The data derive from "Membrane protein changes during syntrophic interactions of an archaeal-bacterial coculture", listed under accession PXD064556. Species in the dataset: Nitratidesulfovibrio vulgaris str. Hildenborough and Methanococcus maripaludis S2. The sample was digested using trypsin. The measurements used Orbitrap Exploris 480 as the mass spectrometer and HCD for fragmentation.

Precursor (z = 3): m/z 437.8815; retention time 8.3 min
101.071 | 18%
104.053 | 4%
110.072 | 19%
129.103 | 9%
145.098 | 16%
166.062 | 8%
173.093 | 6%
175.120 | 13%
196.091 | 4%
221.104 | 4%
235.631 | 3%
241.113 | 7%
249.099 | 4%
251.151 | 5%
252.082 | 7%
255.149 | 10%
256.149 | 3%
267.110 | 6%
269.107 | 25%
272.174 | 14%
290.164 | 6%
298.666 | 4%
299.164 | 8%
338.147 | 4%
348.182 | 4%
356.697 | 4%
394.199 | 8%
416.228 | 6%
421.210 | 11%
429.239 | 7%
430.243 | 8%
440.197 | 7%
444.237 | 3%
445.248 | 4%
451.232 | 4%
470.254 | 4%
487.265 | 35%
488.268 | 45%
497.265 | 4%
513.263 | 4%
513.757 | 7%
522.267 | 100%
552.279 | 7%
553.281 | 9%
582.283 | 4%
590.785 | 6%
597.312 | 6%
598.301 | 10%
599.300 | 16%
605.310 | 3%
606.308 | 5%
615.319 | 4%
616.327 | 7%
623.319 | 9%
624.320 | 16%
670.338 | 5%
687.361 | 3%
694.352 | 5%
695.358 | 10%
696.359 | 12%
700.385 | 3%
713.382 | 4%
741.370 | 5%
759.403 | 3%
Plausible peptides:
1. MHPDRSELGNR (90%)
Mods: none; Monoisotopic mass: 1310.6150 Da; Precursor error: +5.9 ppm; Intensity explained: 32%; Backbone bonds with an ion: 4 of 10; Protein: Glutamate--tRNA ligase (gltX, Q6LYI0); Observed mass: 1310.623 Da; Order not shown by the fragments: P3-D4, R5-N10
Ions assigned:
101.071 | 18% <unassigned>
104.053 | 4% <imm. M>
110.072 | 19% <imm. H>
129.103 | 9% <unassigned>
145.098 | 16% <unassigned>
166.062 | 8% <unassigned>
173.093 | 6% <unassigned>
175.120 | 13% <y1>
196.091 | 4% <unassigned>
221.104 | 4% <unassigned>
235.631 | 3% <unassigned>
241.113 | 7% <a2>
249.099 | 4% <unassigned>
251.151 | 5% <unassigned>
252.082 | 7% <unassigned>
255.149 | 10% <unassigned>
256.149 | 3% <unassigned>
267.110 | 6% <unassigned>
269.107 | 25% <b2>
272.174 | 14% <unassigned>
290.164 | 6% <unassigned>
298.666 | 4% <unassigned>
299.164 | 8% <unassigned>
338.147 | 4% <unassigned>
348.182 | 4% <unassigned>
356.697 | 4% <unassigned>
394.199 | 8% <y10+++>
416.228 | 6% <y7++>
421.210 | 11% <unassigned>
429.239 | 7% <unassigned>
430.243 | 8% <unassigned>
440.197 | 7% <unassigned>
444.237 | 3% <unassigned>
445.248 | 4% <unassigned>
451.232 | 4% <unassigned>
470.254 | 4% <unassigned>
487.265 | 35% <unassigned>
488.268 | 45% <unassigned>
497.265 | 4% <unassigned>
513.263 | 4% <y9-H2O++>
513.757 | 7% <y9-NH3++>
522.267 | 100% <y9++>
552.279 | 7% <unassigned>
553.281 | 9% <unassigned>
582.283 | 4% <y10-NH3++>
590.785 | 6% <unassigned>
597.312 | 6% <unassigned>
598.301 | 10% <unassigned>
599.300 | 16% <unassigned>
605.310 | 3% <unassigned>
606.308 | 5% <unassigned>
615.319 | 4% <unassigned>
616.327 | 7% <unassigned>
623.319 | 9% <unassigned>
624.320 | 16% <unassigned>
670.338 | 5% <unassigned>
687.361 | 3% <unassigned>
694.352 | 5% <unassigned>
695.358 | 10% <unassigned>
696.359 | 12% <unassigned>
700.385 | 3% <unassigned>
713.382 | 4% <unassigned>
741.370 | 5% <unassigned>
759.403 | 3% <unassigned>